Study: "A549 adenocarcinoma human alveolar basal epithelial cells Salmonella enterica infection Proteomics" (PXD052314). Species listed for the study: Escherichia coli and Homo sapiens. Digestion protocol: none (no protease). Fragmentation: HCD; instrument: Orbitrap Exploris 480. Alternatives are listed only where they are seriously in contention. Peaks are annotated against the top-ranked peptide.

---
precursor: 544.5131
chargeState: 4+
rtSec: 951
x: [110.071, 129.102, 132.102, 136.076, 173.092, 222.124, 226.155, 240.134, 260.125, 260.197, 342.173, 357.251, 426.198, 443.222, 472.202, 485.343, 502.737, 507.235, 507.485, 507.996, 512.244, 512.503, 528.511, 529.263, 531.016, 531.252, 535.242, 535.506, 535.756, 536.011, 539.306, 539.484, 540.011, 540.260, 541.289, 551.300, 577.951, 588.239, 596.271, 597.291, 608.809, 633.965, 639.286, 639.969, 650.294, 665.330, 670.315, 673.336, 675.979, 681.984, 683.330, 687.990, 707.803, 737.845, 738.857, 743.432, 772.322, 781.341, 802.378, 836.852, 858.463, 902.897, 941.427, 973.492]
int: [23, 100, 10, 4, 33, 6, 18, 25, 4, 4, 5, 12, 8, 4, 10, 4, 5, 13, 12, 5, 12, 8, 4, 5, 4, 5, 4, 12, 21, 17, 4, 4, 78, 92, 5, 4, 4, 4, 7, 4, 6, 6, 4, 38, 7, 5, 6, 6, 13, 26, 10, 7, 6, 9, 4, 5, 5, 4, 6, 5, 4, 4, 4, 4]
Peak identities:
- 132.102: y1
- 226.155: KP internal
- 240.134: b2-H2O
- 260.197: y2
- 342.173: b6-H2O 2+
- 357.251: y3
- 426.198: b4-H2O
- 485.343: y4
- 535.242: y13 3+
- 540.011: precursor-H2O 4+
- 540.260: precursor-NH3 4+
- 551.300: y9 2+
- 577.951: y14 3+
- 608.809: y10 2+
- 639.286: b16 3+
- 639.969: y16 3+
- 650.294: b11-H2O 2+
- 673.336: y11 2+
- 681.984: b17 3+
- 683.330: b6-H2O
- 707.803: b12-H2O 2+
- 737.845: y12 2+
- 743.432: y6
- 772.322: b13-H2O 2+
- 781.341: b13 2+
- 802.378: y13 2+
- 836.852: b14-H2O 2+
- 858.463: y7
- 941.427: b8-H2O
- 973.492: y8
ID: EKGEKEEEDKDDEEKPKI
P(correct): 0.99
PTMs: none; Monoisotopic mass: 2174.0227 Da; Precursor mass error: +0.3 ppm; Bonds covered: 15 of 17; Measured neutral mass: 2174.023 Da; Order not fixed by the main ion series: E1-K2, G3-E4